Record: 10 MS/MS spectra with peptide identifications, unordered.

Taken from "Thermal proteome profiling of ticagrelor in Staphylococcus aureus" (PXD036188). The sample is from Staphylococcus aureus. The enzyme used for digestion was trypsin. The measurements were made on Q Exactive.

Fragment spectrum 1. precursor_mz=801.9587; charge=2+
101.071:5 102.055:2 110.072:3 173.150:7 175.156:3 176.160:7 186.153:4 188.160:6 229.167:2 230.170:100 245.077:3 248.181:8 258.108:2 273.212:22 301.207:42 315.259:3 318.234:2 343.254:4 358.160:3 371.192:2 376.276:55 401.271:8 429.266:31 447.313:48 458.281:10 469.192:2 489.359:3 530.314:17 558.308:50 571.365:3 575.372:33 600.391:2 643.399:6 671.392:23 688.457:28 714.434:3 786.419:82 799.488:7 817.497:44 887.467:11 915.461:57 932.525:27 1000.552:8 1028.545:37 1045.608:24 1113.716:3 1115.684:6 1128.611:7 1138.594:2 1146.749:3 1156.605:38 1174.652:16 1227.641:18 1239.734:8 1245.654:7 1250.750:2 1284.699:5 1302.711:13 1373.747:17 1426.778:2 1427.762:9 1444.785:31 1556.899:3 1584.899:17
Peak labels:
y1+ +K[TMT6plex]: 376.276
y2+ +A: 447.313
y3+ +Q: 575.372
y4+ +L: 688.457
y5+ +E: 817.497
y6+ +D: 932.525
y7+ +L: 1045.608
y8+ +E: 1174.652
y9+ +Q: 1302.711
b1+ +[TMT6plex]-A: 301.207
b2+ +Q: 429.266
b3+ +E: 558.308
b4+ +L: 671.392
b5+ +D: 786.419
b6+ +E: 915.461
b7+ +L: 1028.545
b8+ +Q: 1156.605
b9+ +A: 1227.641
y5-H2O+: 799.488
y9-H2O+: 1284.699
b8-H2O+: 1138.594
a1+: 273.212
a2+: 401.271
a3+: 530.314
a4+: 643.399
a6+: 887.467
a7+: 1000.552
a8+: 1128.611
int(DE): 245.077
int(QE): 258.108
int(ELD): 358.160
int(QEL): 371.192
immonium Q: 101.071
immonium E: 102.055
intact tag: 230.170
Best match: [TMT6plex]-AQELDELQAK[TMT6plex] (very strong)
Modifications: a TMT 6/10/11-plex tag on the N-terminus and a TMT 6/10/11-plex tag on K10
Calculated monoisotopic mass: 1601.9030 Da
Bonds covered: 9 of 9
Source protein: Glutamyl-tRNA(Gln) amidotransferase subunit A (gatA, Q9RF07)

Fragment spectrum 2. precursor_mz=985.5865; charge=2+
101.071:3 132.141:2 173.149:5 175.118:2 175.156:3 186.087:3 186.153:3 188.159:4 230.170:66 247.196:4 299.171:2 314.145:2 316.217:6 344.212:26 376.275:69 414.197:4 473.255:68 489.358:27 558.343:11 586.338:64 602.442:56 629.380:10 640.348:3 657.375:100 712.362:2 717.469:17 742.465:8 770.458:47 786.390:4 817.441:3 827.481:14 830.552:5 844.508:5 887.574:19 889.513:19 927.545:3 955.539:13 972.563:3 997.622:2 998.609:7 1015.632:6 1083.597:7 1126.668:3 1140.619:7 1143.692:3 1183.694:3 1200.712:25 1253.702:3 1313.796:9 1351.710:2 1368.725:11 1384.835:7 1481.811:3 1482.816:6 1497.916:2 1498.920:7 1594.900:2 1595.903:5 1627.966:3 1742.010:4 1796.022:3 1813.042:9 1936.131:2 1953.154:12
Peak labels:
y1+ +K[TMT6plex]: 376.275
y2+ +L: 489.358
y3+ +L: 602.442
y4+ +D: 717.469
y5+ +L: 830.552
y6+ +G: 887.574
y7+ +Q: 1015.632
y8+ +Q: 1143.692
y9+ +G: 1200.712
y10+ +I: 1313.796
y11+ +A: 1384.835
y12+ +L: 1497.916
b1+ +[TMT6plex]-N: 344.212
b2+ +E: 473.255
b3+ +L: 586.338
b4+ +A: 657.375
b5+ +I: 770.458
b6+ +G: 827.481
b7+ +Q: 955.539
b8+ +Q: 1083.597
b9+ +G: 1140.619
b10+ +L: 1253.702
b11+ +D: 1368.725
b12+ +L: 1481.811
b13+ +L: 1594.900
y7-H2O+: 997.622
y7-NH3+: 998.609
y8-NH3+: 1126.668
y9-NH3+: 1183.694
b4-NH3+: 640.348
b11-NH3+: 1351.710
a1+: 316.217
a3+: 558.343
a4+: 629.380
a5+: 742.465
a7+: 927.545
int(GQ): 186.087
int(IGQ): 299.171
int(GQQ): 314.145
int(QGLD): 414.197
immonium Q: 101.071
intact tag: 230.170
Best match: [TMT6plex]-NELAIGQQGLDLLK[TMT6plex] (very strong)
Modifications: a TMT 6/10/11-plex tag on the N-terminus and a TMT 6/10/11-plex tag on K14
Calculated monoisotopic mass: 1969.1614 Da
Bonds covered: 13 of 13

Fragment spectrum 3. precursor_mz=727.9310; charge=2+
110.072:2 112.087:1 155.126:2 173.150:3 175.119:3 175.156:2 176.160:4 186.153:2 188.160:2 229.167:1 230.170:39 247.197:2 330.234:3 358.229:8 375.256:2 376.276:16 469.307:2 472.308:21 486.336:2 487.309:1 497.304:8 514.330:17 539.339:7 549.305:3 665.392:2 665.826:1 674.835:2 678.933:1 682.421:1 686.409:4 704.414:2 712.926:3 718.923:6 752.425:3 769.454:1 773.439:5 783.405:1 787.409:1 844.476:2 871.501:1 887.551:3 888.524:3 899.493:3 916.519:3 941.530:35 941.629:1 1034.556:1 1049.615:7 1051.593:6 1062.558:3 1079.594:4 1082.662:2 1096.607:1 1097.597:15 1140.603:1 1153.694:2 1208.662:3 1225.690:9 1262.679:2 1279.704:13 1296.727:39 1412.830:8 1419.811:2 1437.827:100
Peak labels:
y1+ +K[TMT6plex]: 376.276
y2+ +Y: 539.339
y3+ +F: 686.409
y4+ +S: 773.439
y5+ +A: 844.476
y6+ +P: 941.530
b1+ +[TMT6plex]-Q: 358.229
b2+ +R: 514.330
b4+ +PA: 682.421
b5+ +S: 769.454
b6+ +F: 916.519
b7+ +Y: 1079.594
b2-NH3+: 497.304
b4-NH3+: 665.392
b5-NH3+: 752.425
b6-NH3+: 899.493
b7-NH3+: 1062.558
a1+: 330.234
a2+: 486.336
a6+: 888.524
a7+: 1051.593
p-H2O++: 718.923
immonium R-NH3: 112.087
intact tag: 230.170
Best match: [TMT6plex]-QRPASFYK[TMT6plex] (very strong)
Modifications: a TMT 6/10/11-plex tag on the N-terminus and a TMT 6/10/11-plex tag on K8
Calculated monoisotopic mass: 1453.8447 Da
Bonds covered: 7 of 7

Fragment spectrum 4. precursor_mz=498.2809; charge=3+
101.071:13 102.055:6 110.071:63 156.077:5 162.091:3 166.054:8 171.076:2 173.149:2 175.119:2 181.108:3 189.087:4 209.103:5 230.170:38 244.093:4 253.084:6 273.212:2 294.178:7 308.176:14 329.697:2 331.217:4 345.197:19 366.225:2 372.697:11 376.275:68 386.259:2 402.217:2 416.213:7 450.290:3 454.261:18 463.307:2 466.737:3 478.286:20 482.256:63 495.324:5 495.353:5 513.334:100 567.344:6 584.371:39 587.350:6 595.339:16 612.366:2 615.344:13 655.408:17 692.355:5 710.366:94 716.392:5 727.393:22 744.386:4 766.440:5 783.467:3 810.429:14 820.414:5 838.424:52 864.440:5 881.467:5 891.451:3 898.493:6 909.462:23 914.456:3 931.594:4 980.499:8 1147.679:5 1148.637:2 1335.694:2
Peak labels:
y1+ +K[TMT6plex]: 376.275
y2+ +H: 513.334
y3+ +A: 584.371
y4+ +A: 655.408
y5+ +Q: 783.467
y6+ +D: 898.493
y8+ +HL: 1148.637
b1+ +[TMT6plex]-D: 345.197
b2+ +H: 482.256
b3+ +L: 595.339
b4+ +D: 710.366
b5+ +Q: 838.424
b6+ +A: 909.462
b7+ +A: 980.499
y2-H2O+: 495.324
y5-NH3+: 766.440
y6-NH3+: 881.467
b4-H2O+: 692.355
b5-H2O+: 820.414
b6-H2O+: 891.451
a2+: 454.261
a3+: 567.344
a5+: 810.429
int(AH-CO): 181.108
int(AH): 209.103
int(DQ): 244.093
immonium Q: 101.071
immonium H: 110.071
intact tag: 230.170
Best match: [TMT6plex]-DHLDQAAHK[TMT6plex] (very strong)
Modifications: a TMT 6/10/11-plex tag on the N-terminus and a TMT 6/10/11-plex tag on K9
Calculated monoisotopic mass: 1491.8200 Da
Bonds covered: 8 of 8

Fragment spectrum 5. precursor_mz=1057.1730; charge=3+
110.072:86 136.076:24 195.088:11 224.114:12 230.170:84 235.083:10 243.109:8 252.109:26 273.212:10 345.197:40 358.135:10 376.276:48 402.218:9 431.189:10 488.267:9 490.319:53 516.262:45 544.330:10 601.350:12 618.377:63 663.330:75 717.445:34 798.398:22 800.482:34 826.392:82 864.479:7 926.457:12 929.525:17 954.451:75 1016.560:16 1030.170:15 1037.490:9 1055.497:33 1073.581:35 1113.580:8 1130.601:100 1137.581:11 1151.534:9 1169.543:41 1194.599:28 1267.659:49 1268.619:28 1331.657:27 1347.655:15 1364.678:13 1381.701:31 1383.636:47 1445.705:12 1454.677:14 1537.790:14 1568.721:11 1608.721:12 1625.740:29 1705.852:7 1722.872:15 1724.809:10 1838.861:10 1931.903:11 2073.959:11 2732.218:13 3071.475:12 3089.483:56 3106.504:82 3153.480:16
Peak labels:
y1+ +K[TMT6plex]: 376.276
y2+ +N: 490.319
y3+ +Q: 618.377
y4+ +V: 717.445
y5+ +M[Oxidation]: 864.479
y8+ +GSE: 1137.581
y9+ +G: 1194.599
y10+ +H: 1331.657
y11+ +N: 1445.705
b1+ +[TMT6plex]-D: 345.197
b2+ +G: 402.218
b3+ +N: 516.262
b4+ +F: 663.330
b5+ +Y: 826.392
b6+ +Q: 954.451
b7+ +T: 1055.497
b8+ +N: 1169.543
b9+ +V: 1268.619
b10+ +D: 1383.636
b11+ +A: 1454.677
b12+ +N: 1568.721
b13+ +G: 1625.740
b14+ +V: 1724.809
b15+ +N: 1838.861
y3-NH3+: 601.350
y5-CH4SO+: 800.482
y6-CH4SO+: 929.525
y7-CH4SO+: 1016.560
y8-CH4SO+: 1073.581
y9-CH4SO+: 1130.601
y10-CH4SO+: 1267.659
y11-CH4SO+: 1381.701
y13-CH4SO+: 1537.790
y15-CH4SO+: 1722.872
b7-H2O+: 1037.490
b8-H2O+: 1151.534
b13-NH3+: 1608.721
a3+: 488.267
a5+: 798.398
a6+: 926.457
int(HG): 195.088
int(NH-CO): 224.114
int(QN): 243.109
int(NH): 252.109
int(DANG): 358.135
immonium H: 110.072
immonium Y: 136.076
intact tag: 230.170
Best match: [TMT6plex]-DGNFYQTNVDANGVNHGGSEM[Oxidation]VQNK[TMT6plex] (very strong)
Modifications: a TMT 6/10/11-plex tag on the N-terminus, oxidation on M21 and a TMT 6/10/11-plex tag on K25
Calculated monoisotopic mass: 3168.4936 Da
Bonds covered: 22 of 24

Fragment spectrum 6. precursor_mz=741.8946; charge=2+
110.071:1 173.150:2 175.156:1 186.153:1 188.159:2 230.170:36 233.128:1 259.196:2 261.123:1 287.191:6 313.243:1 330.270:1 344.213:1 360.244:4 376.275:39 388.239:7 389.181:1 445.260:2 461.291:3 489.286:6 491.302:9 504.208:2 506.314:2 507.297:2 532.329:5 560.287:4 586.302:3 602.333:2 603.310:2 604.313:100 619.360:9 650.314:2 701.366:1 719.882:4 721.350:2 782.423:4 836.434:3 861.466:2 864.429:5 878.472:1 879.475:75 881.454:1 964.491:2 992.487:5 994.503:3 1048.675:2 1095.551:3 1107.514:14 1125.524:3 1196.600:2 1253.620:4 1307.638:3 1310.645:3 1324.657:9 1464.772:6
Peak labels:
y1+ +K[TMT6plex]: 376.275
y2+ +D: 491.302
y3+ +Q: 619.360
y4+ +Y: 782.423
y5+ +P: 879.475
y6+ +D: 994.503
y7+ +T: 1095.551
y8+ +T: 1196.600
b1+ +[TMT6plex]-G: 287.191
b2+ +T: 388.239
b3+ +T: 489.286
b4+ +D: 604.313
b5+ +P: 701.366
b6+ +Y: 864.429
b7+ +Q: 992.487
b8+ +D: 1107.514
y3-NH3+: 602.333
y5-H2O+: 861.466
b4-H2O+: 586.302
a1+: 259.196
a2+: 360.244
a3+: 461.291
a6+: 836.434
a7+: 964.491
int(PY-CO): 233.128
int(PY): 261.123
int(PYQ): 389.181
int(DPYQ): 504.208
intact tag: 230.170
Best match: [TMT6plex]-GTTDPYQDK[TMT6plex] (very strong)
Modifications: a TMT 6/10/11-plex tag on the N-terminus and a TMT 6/10/11-plex tag on K9
Calculated monoisotopic mass: 1481.7768 Da
Bonds covered: 8 of 8

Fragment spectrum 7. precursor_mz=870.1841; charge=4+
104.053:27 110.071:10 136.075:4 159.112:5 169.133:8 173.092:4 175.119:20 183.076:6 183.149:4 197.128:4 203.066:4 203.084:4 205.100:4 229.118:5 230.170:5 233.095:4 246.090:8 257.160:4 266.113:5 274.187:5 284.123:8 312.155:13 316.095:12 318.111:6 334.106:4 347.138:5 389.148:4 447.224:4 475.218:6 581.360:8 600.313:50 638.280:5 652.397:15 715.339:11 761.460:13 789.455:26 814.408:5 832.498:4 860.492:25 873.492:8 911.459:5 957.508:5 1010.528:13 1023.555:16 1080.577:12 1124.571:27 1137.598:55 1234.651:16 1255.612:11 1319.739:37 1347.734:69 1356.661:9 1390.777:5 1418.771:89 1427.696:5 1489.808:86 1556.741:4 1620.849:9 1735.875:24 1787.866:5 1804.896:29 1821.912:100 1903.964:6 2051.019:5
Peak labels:
y1+ +R: 175.119
y2+ +V: 274.187
y4+ +YY: 600.313
y5+ +D: 715.339
y6+ +V: 814.408
y7+ +P: 911.459
y8+ +V: 1010.528
y9+ +N: 1124.571
y10+ +M: 1255.612
y11+ +T: 1356.661
y12+ +A: 1427.696
y13+ +E: 1556.741
b3+ +[TMT6plex]-ITH: 581.360
b4+ +A: 652.397
b5+ +H: 789.455
b6+ +A: 860.492
b7+ +Y: 1023.555
b8+ +G: 1080.577
b9+ +G: 1137.598
b10+ +P: 1234.651
b11+ +I: 1347.734
b12+ +A: 1418.771
b13+ +A: 1489.808
b14+ +M: 1620.849
b15+ +D: 1735.875
b18+ +SVE: 2051.019
y2-NH3+: 257.160
y7-H2O++: 447.224
b16-H2O+: 1804.896
b17-H2O+: 1903.964
a5+: 761.460
a6+: 832.498
a11+: 1319.739
a12+: 1390.777
int(VP-CO): 169.133
int(AT): 173.092
int(VP): 197.128
int(DS): 203.066
int(AM): 203.084
int(TM-CO): 205.100
int(VE): 229.118
int(TM): 233.095
int(MN): 246.090
int(PVD): 312.155
int(MDS-H2O): 316.095
int(AMD): 318.111
int(MDS): 334.106
int(TMN): 347.138
int(AAMD): 389.148
int(PVDY): 475.218
int(PVDYY): 638.280
immonium M: 104.053
immonium H: 110.071
immonium Y: 136.075
intact tag: 230.170
Best match: [TMT6plex]-ITHAHAYGGPIAAMDSVEATMNVPVDYYVR (very strong)
Modifications: a TMT 6/10/11-plex tag on the N-terminus
Calculated monoisotopic mass: 3476.7060 Da
Bonds covered: 25 of 29

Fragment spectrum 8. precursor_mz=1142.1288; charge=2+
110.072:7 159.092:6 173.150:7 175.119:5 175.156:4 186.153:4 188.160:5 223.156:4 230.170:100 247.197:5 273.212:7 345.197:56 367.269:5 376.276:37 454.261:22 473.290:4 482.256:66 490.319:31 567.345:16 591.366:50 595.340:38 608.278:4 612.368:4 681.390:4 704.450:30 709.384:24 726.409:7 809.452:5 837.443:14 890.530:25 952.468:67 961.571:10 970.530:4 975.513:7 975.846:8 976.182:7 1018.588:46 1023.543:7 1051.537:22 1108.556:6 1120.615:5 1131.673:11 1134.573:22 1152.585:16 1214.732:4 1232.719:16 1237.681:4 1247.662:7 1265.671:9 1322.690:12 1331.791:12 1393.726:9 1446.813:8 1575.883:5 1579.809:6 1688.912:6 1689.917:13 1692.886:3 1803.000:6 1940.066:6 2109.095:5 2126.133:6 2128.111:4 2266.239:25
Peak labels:
y1+ +K[TMT6plex]: 376.276
y2+ +N: 490.319
y3+ +T: 591.366
y4+ +L: 704.450
y5+ +W: 890.530
y6+ +A: 961.571
y7+ +G: 1018.588
y8+ +I: 1131.673
y9+ +T: 1232.719
y10+ +V: 1331.791
y11+ +D: 1446.813
y13+ +NQ: 1688.912
b1+ +[TMT6plex]-D: 345.197
b2+ +H: 482.256
b3+ +L: 595.340
b4+ +N: 709.384
b5+ +Q: 837.443
b6+ +D: 952.468
b7+ +V: 1051.537
b8+ +T: 1152.585
b9+ +I: 1265.671
b10+ +G: 1322.690
b11+ +A: 1393.726
b12+ +W: 1579.809
b13+ +L: 1692.886
y2-NH3+: 473.290
b8-H2O+: 1134.573
b9-H2O+: 1247.662
a2+: 454.261
a3+: 567.345
a4+: 681.390
a5+: 809.452
a7+: 1023.543
a9+: 1237.681
immonium H: 110.072
immonium W: 159.092
intact tag: 230.170
Best match: [TMT6plex]-DHLNQDVTIGAWLTNK[TMT6plex] (very strong)
Modifications: a TMT 6/10/11-plex tag on the N-terminus and a TMT 6/10/11-plex tag on K16
Calculated monoisotopic mass: 2282.2425 Da
Bonds covered: 15 of 15
Source protein: Asparagine--tRNA ligase (asnS, P67571)

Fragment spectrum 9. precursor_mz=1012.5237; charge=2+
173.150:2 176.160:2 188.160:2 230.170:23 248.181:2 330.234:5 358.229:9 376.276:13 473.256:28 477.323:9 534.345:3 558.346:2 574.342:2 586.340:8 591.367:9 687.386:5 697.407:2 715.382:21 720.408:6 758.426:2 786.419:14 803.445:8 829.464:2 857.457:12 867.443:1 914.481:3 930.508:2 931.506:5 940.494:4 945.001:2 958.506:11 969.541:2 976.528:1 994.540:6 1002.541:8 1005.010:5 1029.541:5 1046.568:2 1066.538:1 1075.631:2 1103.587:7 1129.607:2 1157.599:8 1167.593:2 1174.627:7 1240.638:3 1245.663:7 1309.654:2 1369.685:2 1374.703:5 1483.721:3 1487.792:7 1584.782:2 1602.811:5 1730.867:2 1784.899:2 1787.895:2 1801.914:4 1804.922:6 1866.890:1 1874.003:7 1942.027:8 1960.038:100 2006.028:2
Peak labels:
y1+ +K[TMT6plex]: 376.276
y2+ +T: 477.323
y3+ +N: 591.367
y4+ +E: 720.408
y5+ +M[Oxidation]: 867.443
y7+ +AQ: 1066.538
y8+ +T: 1167.593
y10+ +AA: 1309.654
b1+ +[TMT6plex]-Q: 358.229
b2+ +D: 473.256
b3+ +L: 586.340
b4+ +E: 715.382
b5+ +A: 786.419
b6+ +A: 857.457
b7+ +T: 958.506
b8+ +A: 1029.541
b9+ +Q: 1157.599
y3-NH3+: 574.342
y5-CH4SO+: 803.445
y6-CH4SO+: 931.506
y7-CH4SO+: 1002.541
y8-CH4SO+: 1103.587
y9-CH4SO+: 1174.627
y10-CH4SO+: 1245.663
y11-CH4SO+: 1374.703
y12-CH4SO+: 1487.792
y13-CH4SO+: 1602.811
b7-H2O+: 940.494
b10-CH4SO+: 1240.638
b11-CH4SO+: 1369.685
b12-CH4SO+: 1483.721
a1+: 330.234
a3+: 558.346
a4+: 687.386
a5+: 758.426
a6+: 829.464
a7+: 930.508
a9+: 1129.607
intact tag: 230.170
Best match: [TMT6plex]-QDLEAATAQM[Oxidation]ENTK[TMT6plex] (very strong)
Modifications: a TMT 6/10/11-plex tag on the N-terminus, oxidation on M10 and a TMT 6/10/11-plex tag on K14
Calculated monoisotopic mass: 2023.0298 Da
Bonds covered: 13 of 13
Source protein: PTS system mannitol-specific EIICB component (mtlA, Q99SA3)

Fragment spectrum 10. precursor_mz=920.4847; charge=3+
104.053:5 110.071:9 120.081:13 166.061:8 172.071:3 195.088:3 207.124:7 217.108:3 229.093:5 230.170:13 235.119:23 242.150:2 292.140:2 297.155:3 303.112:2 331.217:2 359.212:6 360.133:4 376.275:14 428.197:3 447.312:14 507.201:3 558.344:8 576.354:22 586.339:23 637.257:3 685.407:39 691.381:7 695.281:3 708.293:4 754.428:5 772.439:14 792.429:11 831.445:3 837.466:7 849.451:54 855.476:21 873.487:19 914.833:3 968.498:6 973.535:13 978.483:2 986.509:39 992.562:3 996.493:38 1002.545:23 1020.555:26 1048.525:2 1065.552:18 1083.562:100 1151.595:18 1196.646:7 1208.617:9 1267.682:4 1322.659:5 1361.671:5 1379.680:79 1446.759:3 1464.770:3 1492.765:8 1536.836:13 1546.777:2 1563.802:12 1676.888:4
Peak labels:
y1+ +K[TMT6plex]: 376.275
y2+ +A: 447.312
y3+ +E: 576.354
y4+ +D: 691.381
y5+ +T: 792.429
y6+ +G: 849.451
y7+ +H: 986.509
y8+ +P: 1083.562
y9+ +I: 1196.646
y10+ +A: 1267.682
b1+ +[TMT6plex]-E: 359.212
b3+ +QV: 586.339
b4+ +V: 685.407
b5+ +S: 772.439
b6+ +T: 873.487
b7+ +F: 1020.555
b8+ +M: 1151.595
b9+ +G: 1208.617
b10+ +N: 1322.659
b11+ +G: 1379.680
b12+ +L: 1492.765
b13+ +A: 1563.802
b14+ +I: 1676.888
y6-H2O+: 831.445
y7-H2O+: 968.498
y8-H2O+: 1065.552
b5-H2O+: 754.428
b6-H2O+: 855.476
b7-H2O+: 1002.545
b11-H2O+: 1361.671
b13-NH3+: 1546.777
a1+: 331.217
a3+: 558.344
a7+: 992.562
a12+: 1464.770
int(GN): 172.071
int(HG): 195.088
int(PH-CO): 207.124
int(GNG): 229.093
int(PH): 235.119
int(GLA): 242.150
int(PHG): 292.140
int(MGN): 303.112
int(MGNG): 360.133
int(PHGTDE): 637.257
immonium M: 104.053
immonium H: 110.071
immonium F: 120.081
intact tag: 230.170
Best match: [TMT6plex]-EQVVSTFMGNGLAIPHGTDEAK[TMT6plex] (very strong)
Modifications: a TMT 6/10/11-plex tag on the N-terminus and a TMT 6/10/11-plex tag on K22
Calculated monoisotopic mass: 2758.4366 Da
Bonds covered: 20 of 21
Source protein: Mannitol-specific phosphotransferase enzyme IIA component (mtlF, P0A0D7)